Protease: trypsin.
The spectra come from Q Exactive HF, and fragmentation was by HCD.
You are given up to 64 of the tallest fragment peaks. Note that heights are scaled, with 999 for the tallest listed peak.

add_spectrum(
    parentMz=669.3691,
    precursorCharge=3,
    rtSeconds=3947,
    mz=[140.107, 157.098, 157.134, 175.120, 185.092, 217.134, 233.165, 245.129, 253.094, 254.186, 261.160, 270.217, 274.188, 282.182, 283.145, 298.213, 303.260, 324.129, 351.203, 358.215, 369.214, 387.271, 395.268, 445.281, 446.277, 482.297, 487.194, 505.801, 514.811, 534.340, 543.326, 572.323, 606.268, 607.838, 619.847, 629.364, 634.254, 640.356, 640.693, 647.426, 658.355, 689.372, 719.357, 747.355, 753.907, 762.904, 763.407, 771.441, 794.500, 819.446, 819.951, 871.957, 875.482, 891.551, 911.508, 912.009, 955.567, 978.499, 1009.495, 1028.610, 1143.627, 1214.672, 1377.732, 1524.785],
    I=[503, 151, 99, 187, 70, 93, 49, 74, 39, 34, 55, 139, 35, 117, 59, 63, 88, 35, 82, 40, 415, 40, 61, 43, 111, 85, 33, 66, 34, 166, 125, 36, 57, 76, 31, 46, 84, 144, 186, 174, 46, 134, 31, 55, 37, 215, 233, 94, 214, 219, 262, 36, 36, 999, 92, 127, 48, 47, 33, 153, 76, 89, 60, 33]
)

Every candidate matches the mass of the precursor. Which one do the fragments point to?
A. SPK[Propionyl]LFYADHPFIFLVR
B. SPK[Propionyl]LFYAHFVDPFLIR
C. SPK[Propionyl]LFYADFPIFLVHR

Choice A (SPK[Propionyl]LFYADHPFIFLVR). Count of matched b and y ions: 24 for A, 15 for B and 18 for C.

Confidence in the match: highly likely, 90%
Peak annotations: a2 (157.098), y1 (175.120), b2 (185.092), int PF-CO (217.134), int LF-CO (233.165), int PF (245.129), int DH (253.094), int PK[Propionyl]-CO (254.186), int LF (261.160), int K[Propionyl]L-CO (270.217), y2 (274.188), int PK[Propionyl] (282.182), int K[Propionyl]L (298.213), int ADH (324.129), b3-H2O (351.203), int PFI (358.215), b3 (369.214), y3 (387.271), int PK[Propionyl]L (395.268), int K[Propionyl]LF (445.281), y7^2+ (446.277), b4 (482.297), int YADH (487.194), y8^2+ (514.811), y4 (534.340), y9^2+ (572.323), y10^2+ (607.838), b5 (629.364), y15^3+ (640.356), y15^3+ isotope (640.693), y5 (647.426), y11^2+ (689.372), y12-H2O^2+ (753.907), y12^2+ (762.904), y12^2+ isotope (763.407), y6 (794.500), y13^2+ (819.446), y13^2+ isotope (819.951), y7 (891.551), y14^2+ (911.508), y14^2+ isotope (912.009), b8 (978.499), y8 (1028.610), y9 (1143.627), y10 (1214.672), y11 (1377.732)